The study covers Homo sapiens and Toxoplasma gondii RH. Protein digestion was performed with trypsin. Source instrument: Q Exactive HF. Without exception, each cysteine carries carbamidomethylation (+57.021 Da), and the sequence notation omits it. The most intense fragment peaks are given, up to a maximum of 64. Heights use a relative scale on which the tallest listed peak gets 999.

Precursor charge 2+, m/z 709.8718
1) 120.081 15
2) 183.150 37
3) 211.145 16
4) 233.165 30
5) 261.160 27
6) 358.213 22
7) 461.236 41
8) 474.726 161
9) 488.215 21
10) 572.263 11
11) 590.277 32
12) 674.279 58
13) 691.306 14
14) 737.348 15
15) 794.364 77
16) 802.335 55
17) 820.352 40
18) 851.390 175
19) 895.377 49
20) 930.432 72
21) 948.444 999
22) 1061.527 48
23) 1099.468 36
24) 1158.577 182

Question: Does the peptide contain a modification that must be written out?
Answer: Modifications to report: none.

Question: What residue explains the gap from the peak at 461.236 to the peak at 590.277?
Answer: Here the gap is 129.041, a match for glutamate (E) with its residue mass of 129.043.

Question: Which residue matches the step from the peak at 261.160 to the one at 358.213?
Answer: The gap is 97.053, which matches proline (P), residue mass 97.053.

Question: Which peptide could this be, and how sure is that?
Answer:
1) IFPLPGGFEGEQK	high, 99%

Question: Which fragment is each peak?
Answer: 120.081 immonium F, 183.150 PL-28 internal, 211.145 PL internal, 233.165 a2, 261.160 b2, 358.213 b3, 461.236 y4, 474.726 y9^2, 488.215 PGGFE internal, 572.263 y5-18, 590.277 y5, 737.348 y6, 794.364 y7, 851.390 y8, 930.432 y9-18, 948.444 y9, 1061.527 y10, 1158.577 y11

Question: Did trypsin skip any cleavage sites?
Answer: The peptide contains none.

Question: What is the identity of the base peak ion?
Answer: That peak, m/z 948.444, is y9: the last 9 residues (PGGFEGEQK), charge 1+.